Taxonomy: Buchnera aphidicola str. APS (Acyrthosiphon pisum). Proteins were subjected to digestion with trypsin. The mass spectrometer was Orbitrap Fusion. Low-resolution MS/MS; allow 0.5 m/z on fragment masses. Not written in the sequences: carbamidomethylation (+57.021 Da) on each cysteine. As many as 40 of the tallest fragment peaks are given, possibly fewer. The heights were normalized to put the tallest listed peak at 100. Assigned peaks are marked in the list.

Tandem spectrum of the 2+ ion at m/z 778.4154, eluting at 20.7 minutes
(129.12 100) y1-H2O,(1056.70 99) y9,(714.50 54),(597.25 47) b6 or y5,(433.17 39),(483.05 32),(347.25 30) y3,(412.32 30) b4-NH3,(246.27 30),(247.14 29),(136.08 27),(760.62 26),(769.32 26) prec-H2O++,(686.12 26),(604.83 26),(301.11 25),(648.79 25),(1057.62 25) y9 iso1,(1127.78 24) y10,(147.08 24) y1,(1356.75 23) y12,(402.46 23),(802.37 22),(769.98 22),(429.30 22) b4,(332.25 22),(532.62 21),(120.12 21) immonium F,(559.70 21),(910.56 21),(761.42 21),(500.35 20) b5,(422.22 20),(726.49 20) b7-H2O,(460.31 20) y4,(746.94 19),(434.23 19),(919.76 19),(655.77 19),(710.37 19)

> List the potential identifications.
AKDNAPFSQHISLK, 98%

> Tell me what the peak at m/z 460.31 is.
The m/z 460.31 peak is y4, meaning the last 4 residues (ISLK), charge 1+.

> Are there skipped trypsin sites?
The sequence shows 1: after K2.